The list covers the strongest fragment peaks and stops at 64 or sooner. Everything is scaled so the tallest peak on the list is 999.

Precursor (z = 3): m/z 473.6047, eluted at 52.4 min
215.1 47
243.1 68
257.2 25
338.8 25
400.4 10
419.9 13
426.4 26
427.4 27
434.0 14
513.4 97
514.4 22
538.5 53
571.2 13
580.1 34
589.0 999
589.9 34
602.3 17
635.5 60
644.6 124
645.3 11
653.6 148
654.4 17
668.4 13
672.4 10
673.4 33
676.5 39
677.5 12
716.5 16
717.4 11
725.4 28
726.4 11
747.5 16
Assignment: LETTNLAYPIRK
Reliability: 99%
PTMs: none | Theoretical neutral mass: 1417.7929 Da | Matched intensity: 85% | Bond coverage: 5 of 11 | From protein: Small ribosomal subunit protein bS6 (rpsF, Q600Z6) | Residues: 38-49 | Organism: Mesomycoplasma hyopneumoniae | Neutral mass: 1417.792 Da
Labelled peaks: [(589.0, "y10++"), (653.6, "y11++"), (644.6, "y11-H2O++"), (513.4, "y4"), (243.1, "b2"), (538.5, "y9++"), (215.1, "a2"), (676.5, "y5"), (580.1, "y10-H2O++"), (725.4, "b7-H2O"), (427.4, "b4-H2O"), (257.2, "y4++"), (338.8, "y5++"), (514.4, "y4 13C"), (677.5, "y5 13C"), (726.4, "b7-H2O 13C")]

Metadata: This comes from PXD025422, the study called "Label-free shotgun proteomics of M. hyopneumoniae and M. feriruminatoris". Species listed for the study: Mesomycoplasma hyopneumoniae 232 and Mycoplasma feriruminatoris. The sample: strain: 232; material: cells; medium: Hayflick medium without glucose with 0.5% sodium pyruvate; time: 48 h growth. The peptides result from digestion with trypsin. Acquisition: CID on LTQ Orbitrap Velos. Fragment masses are of low resolution, good to about 0.5 m/z.